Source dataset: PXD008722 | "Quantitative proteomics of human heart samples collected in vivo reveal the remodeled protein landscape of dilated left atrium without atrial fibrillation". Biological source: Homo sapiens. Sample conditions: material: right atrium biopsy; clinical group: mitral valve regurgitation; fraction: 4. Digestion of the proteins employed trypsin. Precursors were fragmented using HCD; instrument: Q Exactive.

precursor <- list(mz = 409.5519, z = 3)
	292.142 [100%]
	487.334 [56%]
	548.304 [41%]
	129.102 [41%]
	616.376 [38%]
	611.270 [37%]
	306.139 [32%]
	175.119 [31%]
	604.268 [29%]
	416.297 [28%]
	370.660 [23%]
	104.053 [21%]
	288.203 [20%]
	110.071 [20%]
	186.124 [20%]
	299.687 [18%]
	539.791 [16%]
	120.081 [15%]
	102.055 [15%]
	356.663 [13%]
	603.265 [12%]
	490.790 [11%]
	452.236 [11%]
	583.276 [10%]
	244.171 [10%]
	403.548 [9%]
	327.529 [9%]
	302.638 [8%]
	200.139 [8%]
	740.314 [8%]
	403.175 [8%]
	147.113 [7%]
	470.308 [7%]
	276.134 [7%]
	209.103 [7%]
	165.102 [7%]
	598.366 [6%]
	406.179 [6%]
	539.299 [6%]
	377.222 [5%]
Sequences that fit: {"MDRAHEAKIR": "secure"}
Modifications: none
Calculated mass: 1225.6350 Da
Precursor mass error: -0.9 ppm
Intensity explained: 65%
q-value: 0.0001
Taxon: Homo sapiens
Order not shown by the fragments: none
Assignments:
y4: 487.334
y9++: 548.304
y5: 616.376
b5: 611.270
b5++: 306.139
y1: 175.119
y3: 416.297
b6++: 370.660
imm. M: 104.053
y2: 288.203
imm. H: 110.071
y5-H2O++: 299.687
y9-NH3++: 539.791
imm. E: 102.055
y8++: 490.790
a5: 583.276
y4++: 244.171
p-H2O+++: 403.548
y8+++: 327.529
y3-NH3++: 200.139
b6: 740.314
b3: 403.175
y4-NH3: 470.308
internal-AH: 209.103
y5-H2O: 598.366
b7++: 406.179
y9-H2O++: 539.299
y6++: 377.222